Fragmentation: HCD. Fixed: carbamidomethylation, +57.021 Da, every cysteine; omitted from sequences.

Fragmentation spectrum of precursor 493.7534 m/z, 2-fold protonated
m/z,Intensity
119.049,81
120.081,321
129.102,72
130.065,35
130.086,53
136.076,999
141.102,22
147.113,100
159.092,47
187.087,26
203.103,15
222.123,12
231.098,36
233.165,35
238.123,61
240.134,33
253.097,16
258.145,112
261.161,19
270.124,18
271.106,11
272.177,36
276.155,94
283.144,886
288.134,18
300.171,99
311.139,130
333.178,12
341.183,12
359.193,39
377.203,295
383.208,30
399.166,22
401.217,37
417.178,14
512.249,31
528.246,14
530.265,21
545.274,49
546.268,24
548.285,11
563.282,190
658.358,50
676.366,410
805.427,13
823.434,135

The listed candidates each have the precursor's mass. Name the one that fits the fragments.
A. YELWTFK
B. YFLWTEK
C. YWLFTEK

Option B.

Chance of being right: 0.99
Fragment matches: 147.11 is y1, 276.16 is y2, 377.20 is y3, 563.28 is y4, 676.37 is y5, 823.43 is y6, 311.14 is b2, 129.10 is y1-H2O, 130.09 is y1-NH3, 258.15 is y2-H2O, 359.19 is y3-H2O, 545.27 is y4-H2O, 658.36 is y5-H2O, 805.43 is y6-H2O, 283.14 is a2, 203.10 is int TE-CO, 231.10 is int TE, 233.17 is int FL-CO, 261.16 is int FL, 270.12 is int WT-H2O, 272.18 is int LW-CO, 288.13 is int WT, 300.17 is int LW, 383.21 is int LWT-H2O, 399.17 is int WTE-H2O, 401.22 is int LWT, 417.18 is int WTE, 530.27 is int LWTE, 548.29 is int FLWT, 120.08 is imm F, 136.08 is imm Y, 159.09 is imm W